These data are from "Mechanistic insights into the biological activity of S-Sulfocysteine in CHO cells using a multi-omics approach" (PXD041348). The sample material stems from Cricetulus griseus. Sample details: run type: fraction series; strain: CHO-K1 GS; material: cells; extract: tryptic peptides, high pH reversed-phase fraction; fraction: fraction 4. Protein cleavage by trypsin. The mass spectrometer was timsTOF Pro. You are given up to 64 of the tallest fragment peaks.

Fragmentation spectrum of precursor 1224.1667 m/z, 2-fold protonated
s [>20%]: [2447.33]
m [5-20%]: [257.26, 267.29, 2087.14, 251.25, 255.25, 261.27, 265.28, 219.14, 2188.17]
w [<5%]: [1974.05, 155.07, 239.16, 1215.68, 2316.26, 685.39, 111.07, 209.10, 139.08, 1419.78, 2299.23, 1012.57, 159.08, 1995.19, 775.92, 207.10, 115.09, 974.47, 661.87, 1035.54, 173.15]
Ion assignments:
  1035.54 b7
  1974.05 b16
  2087.14 b17
  2188.17 b18
  2316.26 b19
  2299.23 b19-NH3
  1215.68 precursor-NH3^2
  2447.33 precursor
Best candidate: [TMTpro]-GISNMLDVNGLFSLAHITQL
P(correct): 75%